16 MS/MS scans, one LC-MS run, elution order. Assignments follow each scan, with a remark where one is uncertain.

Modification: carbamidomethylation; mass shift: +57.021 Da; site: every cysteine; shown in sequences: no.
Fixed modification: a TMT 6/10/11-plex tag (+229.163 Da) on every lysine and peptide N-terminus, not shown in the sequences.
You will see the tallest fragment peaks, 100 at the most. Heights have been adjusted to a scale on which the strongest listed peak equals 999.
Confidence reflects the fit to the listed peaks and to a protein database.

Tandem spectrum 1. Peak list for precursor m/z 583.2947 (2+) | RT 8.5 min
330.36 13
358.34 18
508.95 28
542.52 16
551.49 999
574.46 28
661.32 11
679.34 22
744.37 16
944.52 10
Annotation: 358.34 is b1 +Q | 679.34 is b4 +M(+15.99)SS | 330.36 is a1
Proposed peptide: QM(+15.99)SSPQSR
Confidence: fairly high, 90%
Modifications: oxidation on M2
Molecular formula: C43[13C]4H81N14[15N]O17S
Calculated monoisotopic mass: 1164.5760 Da
Measured neutral mass: 1164.575 Da
Residues whose order the peaks leave open: M2-S4, P5-R8

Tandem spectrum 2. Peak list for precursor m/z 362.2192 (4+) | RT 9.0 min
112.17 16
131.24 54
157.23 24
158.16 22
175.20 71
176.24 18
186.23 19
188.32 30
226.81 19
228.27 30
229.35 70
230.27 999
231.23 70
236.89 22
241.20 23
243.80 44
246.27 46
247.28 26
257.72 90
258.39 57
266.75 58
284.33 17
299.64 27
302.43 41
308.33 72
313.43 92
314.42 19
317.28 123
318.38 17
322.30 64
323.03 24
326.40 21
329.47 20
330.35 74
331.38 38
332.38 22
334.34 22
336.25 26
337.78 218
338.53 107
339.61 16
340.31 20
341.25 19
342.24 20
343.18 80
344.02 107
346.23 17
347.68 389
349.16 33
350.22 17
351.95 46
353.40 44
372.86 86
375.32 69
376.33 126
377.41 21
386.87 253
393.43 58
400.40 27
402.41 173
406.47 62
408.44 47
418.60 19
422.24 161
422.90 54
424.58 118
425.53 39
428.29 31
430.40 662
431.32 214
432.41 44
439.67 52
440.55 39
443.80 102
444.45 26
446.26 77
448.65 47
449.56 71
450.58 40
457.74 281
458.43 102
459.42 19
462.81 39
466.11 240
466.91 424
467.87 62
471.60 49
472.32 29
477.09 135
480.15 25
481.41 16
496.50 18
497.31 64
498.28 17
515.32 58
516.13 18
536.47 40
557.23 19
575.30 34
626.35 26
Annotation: 376.33 is y1 +K | 337.78 is y4²⁺ +AAR | 402.41 is y5²⁺ +E | 466.91 is y6²⁺ +E | 257.72 is b2²⁺ +QR | 386.87 is b4²⁺ +EE | 422.24 is b5²⁺ +A | 457.74 is b6²⁺ or y6-H2O²⁺ | 377.41 is y1+i
Proposed peptide: QREEAARK
Confidence: medium, 80%
Close rivals: none of these [very low, 20%]
Measured neutral mass: 1444.848 Da

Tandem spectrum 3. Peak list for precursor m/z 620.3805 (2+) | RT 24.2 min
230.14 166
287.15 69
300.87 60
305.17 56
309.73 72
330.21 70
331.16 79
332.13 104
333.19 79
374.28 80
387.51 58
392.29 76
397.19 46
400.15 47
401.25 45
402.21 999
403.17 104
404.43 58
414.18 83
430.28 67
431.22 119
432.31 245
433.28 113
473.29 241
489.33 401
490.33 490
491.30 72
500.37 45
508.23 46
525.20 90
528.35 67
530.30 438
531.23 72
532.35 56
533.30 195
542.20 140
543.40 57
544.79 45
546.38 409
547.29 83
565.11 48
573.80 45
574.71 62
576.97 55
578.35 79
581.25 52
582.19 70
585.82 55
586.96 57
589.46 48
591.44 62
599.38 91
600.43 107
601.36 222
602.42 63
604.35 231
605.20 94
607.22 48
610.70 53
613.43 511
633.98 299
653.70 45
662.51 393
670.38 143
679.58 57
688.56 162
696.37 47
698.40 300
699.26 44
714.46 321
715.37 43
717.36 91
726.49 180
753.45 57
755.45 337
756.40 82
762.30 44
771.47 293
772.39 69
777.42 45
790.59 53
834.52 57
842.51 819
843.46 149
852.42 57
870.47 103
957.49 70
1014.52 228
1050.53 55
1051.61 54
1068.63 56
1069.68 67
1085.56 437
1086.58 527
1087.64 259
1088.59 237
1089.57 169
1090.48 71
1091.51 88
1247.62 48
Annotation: no ion series assigned
Proposed peptide: unassigned
Measured neutral mass: 1238.746 Da

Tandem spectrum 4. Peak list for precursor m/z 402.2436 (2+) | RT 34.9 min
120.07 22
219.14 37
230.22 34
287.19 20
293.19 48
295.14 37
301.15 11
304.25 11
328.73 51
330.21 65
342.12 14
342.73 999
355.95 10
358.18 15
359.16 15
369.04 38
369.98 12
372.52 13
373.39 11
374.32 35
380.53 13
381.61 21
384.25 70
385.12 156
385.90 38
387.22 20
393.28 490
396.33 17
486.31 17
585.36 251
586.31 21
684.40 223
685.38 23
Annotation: no ion series assigned
Proposed peptide: unknown
Measured neutral mass: 802.473 Da

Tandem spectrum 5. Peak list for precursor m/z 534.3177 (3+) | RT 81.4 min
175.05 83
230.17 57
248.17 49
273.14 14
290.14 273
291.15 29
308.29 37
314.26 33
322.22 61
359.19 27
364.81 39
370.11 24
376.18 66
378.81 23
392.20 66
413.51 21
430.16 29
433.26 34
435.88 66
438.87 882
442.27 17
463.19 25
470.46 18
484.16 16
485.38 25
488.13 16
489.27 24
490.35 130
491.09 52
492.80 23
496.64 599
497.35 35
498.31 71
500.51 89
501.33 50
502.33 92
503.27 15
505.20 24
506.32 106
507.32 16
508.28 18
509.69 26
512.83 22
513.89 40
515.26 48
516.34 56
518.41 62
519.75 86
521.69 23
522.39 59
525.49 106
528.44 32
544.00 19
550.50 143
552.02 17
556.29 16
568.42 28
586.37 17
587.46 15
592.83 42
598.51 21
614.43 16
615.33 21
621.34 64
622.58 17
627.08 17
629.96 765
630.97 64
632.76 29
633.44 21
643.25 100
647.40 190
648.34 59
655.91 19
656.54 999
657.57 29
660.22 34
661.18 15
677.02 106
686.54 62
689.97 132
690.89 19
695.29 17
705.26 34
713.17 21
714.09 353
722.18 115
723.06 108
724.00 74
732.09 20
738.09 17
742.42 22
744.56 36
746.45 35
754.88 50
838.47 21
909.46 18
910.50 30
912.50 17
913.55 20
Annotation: 175.05 is y1 +R | 290.14 is y2 +D | 502.33 is y4 +PD | 643.25 is y9²⁺ | 742.42 is b5 | 550.50 is b6²⁺ +K | 656.54 is b8²⁺ +PD | 714.09 is b9²⁺ +D | 647.40 is b8-H2O²⁺ | 503.27 is y4+i
Proposed peptide: SLAIQKPDDR
Confidence: fairly high, 90%
Modifications: only the fixed ones
Molecular formula: C64[13C]8H123N17[15N]2O21
Calculated monoisotopic mass: 1599.9350 Da
Measured neutral mass: 1599.931 Da
Residues whose order the peaks leave open: L2-Q5, P7-D8

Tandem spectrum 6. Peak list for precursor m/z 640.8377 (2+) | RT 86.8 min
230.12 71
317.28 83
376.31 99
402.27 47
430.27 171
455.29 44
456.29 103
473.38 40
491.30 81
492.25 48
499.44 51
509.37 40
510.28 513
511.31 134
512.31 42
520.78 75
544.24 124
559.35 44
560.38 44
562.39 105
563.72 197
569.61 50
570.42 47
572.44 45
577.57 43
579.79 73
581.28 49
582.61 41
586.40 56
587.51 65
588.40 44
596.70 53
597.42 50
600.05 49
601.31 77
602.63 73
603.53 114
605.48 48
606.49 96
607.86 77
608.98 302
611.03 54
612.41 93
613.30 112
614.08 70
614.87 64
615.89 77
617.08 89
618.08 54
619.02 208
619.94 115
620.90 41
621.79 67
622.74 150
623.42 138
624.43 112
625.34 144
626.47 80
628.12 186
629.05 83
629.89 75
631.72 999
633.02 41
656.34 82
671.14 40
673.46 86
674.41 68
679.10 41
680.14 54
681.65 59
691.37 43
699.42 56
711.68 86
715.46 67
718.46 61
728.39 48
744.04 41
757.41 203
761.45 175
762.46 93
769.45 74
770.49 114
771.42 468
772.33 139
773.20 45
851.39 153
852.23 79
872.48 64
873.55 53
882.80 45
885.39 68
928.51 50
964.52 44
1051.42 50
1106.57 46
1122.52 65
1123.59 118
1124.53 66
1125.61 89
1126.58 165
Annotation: 510.28 is y4 | 625.34 is y5 +D | 851.39 is y7 +PE | 964.52 is y8 +L | 317.28 is b1 +S | 430.27 is b2 +L | 656.34 is b4 +PE | 771.42 is b5 +D | 872.48 is b6 +T | 1106.57 is b8 +FS | 509.37 is b3-H2O | 402.27 is a2 | 499.44 is a3 | 631.72 is precursor-H2O²⁺ | 511.31 is y4+i | 772.33 is b5+i | 852.23 is y7+i
Proposed peptide: SLPEDTFSR
Confidence: medium, 65%
Close rivals: none of these [very low, 35%]
Measured neutral mass: 1279.661 Da

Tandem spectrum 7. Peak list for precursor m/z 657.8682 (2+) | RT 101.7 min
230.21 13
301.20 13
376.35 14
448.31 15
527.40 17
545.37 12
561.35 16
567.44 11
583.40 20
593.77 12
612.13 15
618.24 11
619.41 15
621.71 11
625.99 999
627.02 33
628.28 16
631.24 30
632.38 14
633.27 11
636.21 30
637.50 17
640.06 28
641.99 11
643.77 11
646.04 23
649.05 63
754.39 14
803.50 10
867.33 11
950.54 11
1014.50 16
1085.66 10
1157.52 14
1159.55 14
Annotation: 649.05 is precursor-H2O²⁺
Proposed peptide: AFLACM(+15.99)K
Confidence: fairly high, 90%
Modifications: oxidation on M6
Molecular formula: C53[13C]8H101N11[15N]2O14S2
Calculated monoisotopic mass: 1313.7241 Da
Measured neutral mass: 1313.722 Da
Residues whose order the peaks leave open: A1-K7

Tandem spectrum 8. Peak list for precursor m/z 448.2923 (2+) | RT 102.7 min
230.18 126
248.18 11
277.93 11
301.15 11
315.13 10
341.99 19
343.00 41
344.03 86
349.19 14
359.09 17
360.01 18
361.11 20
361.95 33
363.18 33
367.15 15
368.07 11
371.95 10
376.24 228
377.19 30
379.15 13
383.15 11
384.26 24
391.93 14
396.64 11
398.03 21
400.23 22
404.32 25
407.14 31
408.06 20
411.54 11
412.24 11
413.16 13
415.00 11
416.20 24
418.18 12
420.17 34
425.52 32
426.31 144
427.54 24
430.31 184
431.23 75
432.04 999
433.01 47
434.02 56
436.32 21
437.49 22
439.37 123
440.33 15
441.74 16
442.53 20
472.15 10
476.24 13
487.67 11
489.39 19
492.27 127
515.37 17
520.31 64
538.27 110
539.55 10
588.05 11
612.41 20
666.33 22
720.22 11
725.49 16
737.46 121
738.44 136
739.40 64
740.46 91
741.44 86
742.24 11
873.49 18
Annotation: no ion series assigned
Proposed peptide: unidentified
Measured neutral mass: 894.570 Da

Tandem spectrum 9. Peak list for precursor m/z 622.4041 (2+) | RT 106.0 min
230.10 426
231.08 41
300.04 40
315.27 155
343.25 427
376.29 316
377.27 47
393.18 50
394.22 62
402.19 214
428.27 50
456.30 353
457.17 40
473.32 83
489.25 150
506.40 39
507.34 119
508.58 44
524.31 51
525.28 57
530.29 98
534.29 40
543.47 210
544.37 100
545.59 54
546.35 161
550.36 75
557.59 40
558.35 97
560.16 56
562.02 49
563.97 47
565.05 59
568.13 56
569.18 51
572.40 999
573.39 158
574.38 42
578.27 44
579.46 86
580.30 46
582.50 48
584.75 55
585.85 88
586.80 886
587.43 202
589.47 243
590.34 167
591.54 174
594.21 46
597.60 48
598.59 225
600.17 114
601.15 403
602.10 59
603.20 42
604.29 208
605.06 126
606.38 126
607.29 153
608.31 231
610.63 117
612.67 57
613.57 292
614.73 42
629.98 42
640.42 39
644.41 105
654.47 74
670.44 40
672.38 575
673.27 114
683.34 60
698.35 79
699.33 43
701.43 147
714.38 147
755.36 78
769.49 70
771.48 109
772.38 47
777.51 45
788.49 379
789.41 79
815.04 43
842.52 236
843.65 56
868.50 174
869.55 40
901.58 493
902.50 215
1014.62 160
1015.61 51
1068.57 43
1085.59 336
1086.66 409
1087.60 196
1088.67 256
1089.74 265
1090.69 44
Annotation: 376.29 is y1 +K | 572.40 is y3 +PV | 701.43 is y4 +E | 788.49 is y5 +S | 901.58 is y6 +I | 343.25 is b1 +I | 456.30 is b2 +I | 543.47 is b3 +S | 672.38 is b4 +E | 769.49 is b5 +P | 868.50 is b6 +V | 683.34 is y4-H2O | 771.48 is y5-NH3 | 525.28 is b3-H2O | 654.47 is b4-H2O | 315.27 is a1 | 428.27 is a2 | 644.41 is a4 | 613.57 is precursor-H2O²⁺ | 377.27 is y1+i | 457.17 is b2+i | 544.37 is b3+i | 573.39 is y3+i | 673.27 is b4+i | 772.38 is y5-NH3+i | 789.41 is y5+i | 869.55 is b6+i | 902.50 is y6+i
Proposed peptide: IISEPVK
Confidence: fairly high, 85%
Close rivals: LLSEPVK [very low, 10%]
Modifications: only the fixed ones
Molecular formula: C52[13C]8H104N10[15N]2O15
Calculated monoisotopic mass: 1242.7953 Da
Measured neutral mass: 1242.794 Da
Residues whose order the peaks leave open: none

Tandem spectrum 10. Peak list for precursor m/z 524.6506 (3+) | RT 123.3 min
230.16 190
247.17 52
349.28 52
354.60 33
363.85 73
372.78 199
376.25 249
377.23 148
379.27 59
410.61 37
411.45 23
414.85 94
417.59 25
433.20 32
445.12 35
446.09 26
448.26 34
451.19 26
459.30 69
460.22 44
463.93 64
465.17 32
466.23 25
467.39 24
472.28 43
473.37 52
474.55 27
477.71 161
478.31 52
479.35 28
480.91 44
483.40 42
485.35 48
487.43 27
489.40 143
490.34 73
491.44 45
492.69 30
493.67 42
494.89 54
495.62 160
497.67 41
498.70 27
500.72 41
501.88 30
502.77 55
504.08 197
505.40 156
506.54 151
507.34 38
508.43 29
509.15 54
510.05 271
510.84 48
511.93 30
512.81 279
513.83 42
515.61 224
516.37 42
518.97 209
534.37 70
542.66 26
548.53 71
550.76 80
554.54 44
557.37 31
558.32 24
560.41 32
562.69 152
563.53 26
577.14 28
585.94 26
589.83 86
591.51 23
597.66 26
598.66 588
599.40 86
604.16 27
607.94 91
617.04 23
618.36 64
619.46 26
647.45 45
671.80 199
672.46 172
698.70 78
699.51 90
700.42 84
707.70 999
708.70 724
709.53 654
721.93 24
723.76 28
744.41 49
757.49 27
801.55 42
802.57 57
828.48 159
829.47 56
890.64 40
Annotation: no ion series assigned
Proposed peptide: not identified
Measured neutral mass: 1570.930 Da

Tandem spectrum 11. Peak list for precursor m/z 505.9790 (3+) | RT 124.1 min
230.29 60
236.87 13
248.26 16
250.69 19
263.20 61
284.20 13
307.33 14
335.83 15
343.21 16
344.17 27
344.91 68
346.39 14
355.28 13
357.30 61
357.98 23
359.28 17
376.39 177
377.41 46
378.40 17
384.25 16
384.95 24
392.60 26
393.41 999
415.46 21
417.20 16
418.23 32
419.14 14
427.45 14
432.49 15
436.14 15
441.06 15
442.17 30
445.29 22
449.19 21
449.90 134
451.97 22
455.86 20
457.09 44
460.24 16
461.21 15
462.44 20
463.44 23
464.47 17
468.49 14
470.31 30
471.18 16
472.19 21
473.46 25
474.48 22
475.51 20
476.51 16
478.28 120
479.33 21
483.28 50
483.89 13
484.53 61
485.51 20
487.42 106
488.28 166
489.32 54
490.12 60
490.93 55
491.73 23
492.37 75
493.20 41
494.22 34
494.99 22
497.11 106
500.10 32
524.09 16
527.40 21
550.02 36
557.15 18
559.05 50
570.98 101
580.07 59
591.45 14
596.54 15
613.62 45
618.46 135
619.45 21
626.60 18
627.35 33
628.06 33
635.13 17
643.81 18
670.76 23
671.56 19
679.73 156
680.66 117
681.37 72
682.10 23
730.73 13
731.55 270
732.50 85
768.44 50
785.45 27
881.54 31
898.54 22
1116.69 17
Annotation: 376.39 is y1 +K | 618.46 is y3 +LE | 731.55 is y4 +L | 613.62 is b3 +RNL | 785.45 is b5 +GD | 393.41 is b5²⁺ | 898.54 is b6 +L | 449.90 is b6²⁺ | 570.98 is b8²⁺ +LE | 487.42 is y2-H2O | 488.28 is y2-NH3 | 377.41 is y1+i | 489.32 is y2-NH3+i | 619.45 is y3+i | 732.50 is y4+i
Proposed peptide: RNLGDLLEK
Confidence: high, 98%
Modifications: only the fixed ones
Molecular formula: C61[13C]8H120N16[15N]2O19
Calculated monoisotopic mass: 1514.9186 Da
Measured neutral mass: 1514.915 Da
Residues whose order the peaks leave open: R1-L3, G4-D5, L7-E8

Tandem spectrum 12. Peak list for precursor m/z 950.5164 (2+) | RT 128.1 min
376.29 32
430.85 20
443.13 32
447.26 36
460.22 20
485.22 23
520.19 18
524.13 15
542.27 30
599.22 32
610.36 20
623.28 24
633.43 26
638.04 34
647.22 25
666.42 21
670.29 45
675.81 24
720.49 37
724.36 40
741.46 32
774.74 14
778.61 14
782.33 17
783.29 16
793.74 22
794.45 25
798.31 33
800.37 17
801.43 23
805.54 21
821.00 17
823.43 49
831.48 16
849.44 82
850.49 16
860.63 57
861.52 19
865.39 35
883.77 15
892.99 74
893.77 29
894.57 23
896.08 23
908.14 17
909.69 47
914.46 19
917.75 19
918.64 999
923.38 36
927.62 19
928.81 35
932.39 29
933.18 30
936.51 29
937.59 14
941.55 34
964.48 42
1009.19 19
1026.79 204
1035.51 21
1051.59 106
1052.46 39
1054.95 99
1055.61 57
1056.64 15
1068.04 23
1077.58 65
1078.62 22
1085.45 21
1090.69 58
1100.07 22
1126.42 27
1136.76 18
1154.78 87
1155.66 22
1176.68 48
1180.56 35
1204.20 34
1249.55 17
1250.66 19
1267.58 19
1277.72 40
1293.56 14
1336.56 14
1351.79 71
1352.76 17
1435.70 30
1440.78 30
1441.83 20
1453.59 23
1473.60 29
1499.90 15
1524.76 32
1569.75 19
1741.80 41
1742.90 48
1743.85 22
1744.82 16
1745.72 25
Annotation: 376.29 is y1 +K | 447.26 is y2 +A | 794.45 is y5 +LAY | 1351.79 is y11 | 1453.59 is b12 | 1524.76 is b13 +A | 1435.70 is b12-H2O | 941.55 is precursor-H2O²⁺ | 1352.76 is y11+i
Proposed peptide: M(+15.99)GDTNTGLALAYAK
Confidence: fairly high, 90%
Modifications: oxidation on M1
Molecular formula: C77[13C]8H140N18[15N]2O26S
Calculated monoisotopic mass: 1899.0177 Da
Measured neutral mass: 1899.018 Da
Residues whose order the peaks leave open: M1-D3, T4-A9, L10-Y12

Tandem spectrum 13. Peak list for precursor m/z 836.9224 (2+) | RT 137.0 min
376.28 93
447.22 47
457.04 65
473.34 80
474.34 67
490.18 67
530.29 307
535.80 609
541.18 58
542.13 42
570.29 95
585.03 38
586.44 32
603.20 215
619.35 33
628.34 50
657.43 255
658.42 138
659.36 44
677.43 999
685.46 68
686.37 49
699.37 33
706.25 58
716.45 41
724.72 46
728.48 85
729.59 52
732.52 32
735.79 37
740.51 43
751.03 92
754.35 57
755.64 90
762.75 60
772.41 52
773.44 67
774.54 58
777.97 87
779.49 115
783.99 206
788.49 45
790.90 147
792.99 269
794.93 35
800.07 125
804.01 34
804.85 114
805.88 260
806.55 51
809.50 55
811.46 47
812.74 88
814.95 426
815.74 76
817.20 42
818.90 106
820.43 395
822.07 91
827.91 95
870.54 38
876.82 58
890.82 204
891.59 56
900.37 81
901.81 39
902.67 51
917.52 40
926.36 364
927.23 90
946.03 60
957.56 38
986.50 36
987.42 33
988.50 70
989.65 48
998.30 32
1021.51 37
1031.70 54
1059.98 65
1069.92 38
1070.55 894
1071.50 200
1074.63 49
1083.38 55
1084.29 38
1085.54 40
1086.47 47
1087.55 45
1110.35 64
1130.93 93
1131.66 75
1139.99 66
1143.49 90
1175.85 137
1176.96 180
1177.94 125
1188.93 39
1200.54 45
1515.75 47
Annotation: no ion series assigned
Proposed peptide: unknown
Measured neutral mass: 1671.830 Da

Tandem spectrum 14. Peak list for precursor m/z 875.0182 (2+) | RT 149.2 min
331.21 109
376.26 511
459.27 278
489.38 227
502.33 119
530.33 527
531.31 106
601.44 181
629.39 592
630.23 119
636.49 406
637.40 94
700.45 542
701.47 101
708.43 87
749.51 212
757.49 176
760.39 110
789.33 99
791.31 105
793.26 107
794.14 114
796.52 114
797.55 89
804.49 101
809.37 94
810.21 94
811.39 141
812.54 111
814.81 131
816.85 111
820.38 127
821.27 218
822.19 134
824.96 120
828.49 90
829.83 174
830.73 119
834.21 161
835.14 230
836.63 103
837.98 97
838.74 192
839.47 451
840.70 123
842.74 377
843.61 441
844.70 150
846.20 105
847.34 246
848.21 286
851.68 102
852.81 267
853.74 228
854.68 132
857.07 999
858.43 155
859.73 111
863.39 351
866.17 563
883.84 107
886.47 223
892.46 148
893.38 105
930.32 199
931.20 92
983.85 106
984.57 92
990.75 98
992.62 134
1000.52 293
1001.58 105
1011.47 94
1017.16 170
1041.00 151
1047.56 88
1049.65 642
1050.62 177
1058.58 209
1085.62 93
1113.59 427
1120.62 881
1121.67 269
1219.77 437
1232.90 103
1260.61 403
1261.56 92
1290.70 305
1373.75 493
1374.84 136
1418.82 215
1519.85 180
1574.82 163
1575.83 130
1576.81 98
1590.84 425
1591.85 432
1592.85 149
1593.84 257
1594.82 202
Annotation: 376.26 is y1 +K | 489.38 is y2 +I | 636.49 is y3 +F | 749.51 is y4 +I | 863.39 is y5 +N | 992.62 is y6 +E | 1049.65 is y7 +G | 1120.62 is y8 +A | 1219.77 is y9 +V | 1290.70 is y10 +A | 1418.82 is y11 +Q | 331.21 is b1 +T | 459.27 is b2 +Q | 530.33 is b3 +A | 629.39 is b4 +V | 700.45 is b5 +A | 757.49 is b6 +G | 886.47 is b7 +E | 1000.52 is b8 +N | 1113.59 is b9 +I | 1260.61 is b10 +F | 1373.75 is b11 +I | 502.33 is a3 | 1085.62 is a9 | 601.44 is a4 or y9-H2O²⁺ | 866.17 is precursor-H2O²⁺ | 531.31 is b3+i | 630.23 is b4+i | 637.40 is y3+i | 701.47 is b5+i | 1001.58 is b8+i | 1050.62 is y7+i | 1121.67 is y8+i | 1261.56 is b10+i | 1374.84 is b11+i
Proposed peptide: TQAVAGENIFIK
Confidence: high, 99%
Modifications: only the fixed ones
Molecular formula: C74[13C]8H135N17[15N]2O22
Calculated monoisotopic mass: 1748.0238 Da
Measured neutral mass: 1748.022 Da
Residues whose order the peaks leave open: none

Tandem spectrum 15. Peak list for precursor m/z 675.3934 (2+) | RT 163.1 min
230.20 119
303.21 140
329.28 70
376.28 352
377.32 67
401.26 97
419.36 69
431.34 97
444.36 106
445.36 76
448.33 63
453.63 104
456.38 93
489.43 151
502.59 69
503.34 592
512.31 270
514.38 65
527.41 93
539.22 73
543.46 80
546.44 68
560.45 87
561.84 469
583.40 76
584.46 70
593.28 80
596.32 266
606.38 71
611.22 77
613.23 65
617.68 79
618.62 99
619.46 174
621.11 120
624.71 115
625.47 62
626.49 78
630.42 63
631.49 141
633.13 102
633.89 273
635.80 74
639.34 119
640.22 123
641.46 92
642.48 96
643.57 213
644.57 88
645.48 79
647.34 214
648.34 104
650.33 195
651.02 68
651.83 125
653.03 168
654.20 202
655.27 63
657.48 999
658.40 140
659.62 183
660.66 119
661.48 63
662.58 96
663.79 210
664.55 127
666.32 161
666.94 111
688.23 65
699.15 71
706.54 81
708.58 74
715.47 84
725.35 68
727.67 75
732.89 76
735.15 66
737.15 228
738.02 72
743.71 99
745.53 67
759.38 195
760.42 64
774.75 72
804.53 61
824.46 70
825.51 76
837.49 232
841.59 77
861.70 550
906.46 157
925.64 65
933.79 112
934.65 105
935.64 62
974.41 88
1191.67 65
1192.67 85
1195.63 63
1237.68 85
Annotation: no ion series assigned
Proposed peptide: unidentified
Measured neutral mass: 1348.772 Da

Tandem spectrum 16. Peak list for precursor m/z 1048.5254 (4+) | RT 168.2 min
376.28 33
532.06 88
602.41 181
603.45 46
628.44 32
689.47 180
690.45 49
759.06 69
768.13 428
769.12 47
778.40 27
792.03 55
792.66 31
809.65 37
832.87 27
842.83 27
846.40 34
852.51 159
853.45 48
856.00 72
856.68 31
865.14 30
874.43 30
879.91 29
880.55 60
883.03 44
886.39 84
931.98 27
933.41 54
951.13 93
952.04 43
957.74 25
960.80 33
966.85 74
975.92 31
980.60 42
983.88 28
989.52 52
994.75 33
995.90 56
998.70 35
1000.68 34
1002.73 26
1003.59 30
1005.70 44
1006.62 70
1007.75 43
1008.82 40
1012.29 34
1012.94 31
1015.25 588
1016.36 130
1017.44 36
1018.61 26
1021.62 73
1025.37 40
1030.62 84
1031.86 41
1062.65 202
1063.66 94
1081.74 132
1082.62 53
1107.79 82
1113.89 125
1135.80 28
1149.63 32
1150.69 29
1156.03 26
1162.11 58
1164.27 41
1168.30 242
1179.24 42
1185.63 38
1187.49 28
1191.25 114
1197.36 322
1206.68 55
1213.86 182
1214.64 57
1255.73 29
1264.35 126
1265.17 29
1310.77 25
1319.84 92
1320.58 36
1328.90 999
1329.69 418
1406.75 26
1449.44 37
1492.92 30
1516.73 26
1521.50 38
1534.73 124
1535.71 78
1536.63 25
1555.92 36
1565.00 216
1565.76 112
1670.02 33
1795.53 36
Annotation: no ion series assigned
Proposed peptide: no reliable match
Measured neutral mass: 4190.072 Da

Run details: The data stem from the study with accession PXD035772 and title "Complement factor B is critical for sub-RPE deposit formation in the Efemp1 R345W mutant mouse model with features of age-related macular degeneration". Species: Mus musculus. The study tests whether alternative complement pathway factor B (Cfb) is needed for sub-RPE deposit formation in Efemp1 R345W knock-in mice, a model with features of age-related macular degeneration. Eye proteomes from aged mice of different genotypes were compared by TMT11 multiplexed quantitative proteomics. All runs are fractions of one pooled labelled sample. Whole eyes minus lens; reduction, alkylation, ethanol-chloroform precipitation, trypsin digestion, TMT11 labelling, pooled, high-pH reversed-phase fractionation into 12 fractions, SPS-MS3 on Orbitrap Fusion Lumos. Cleaved with trypsin. Fragmentation by CID; spectra measured on Orbitrap Fusion Lumos. Fragments were measured at unit resolution, so match them within 0.5 m/z.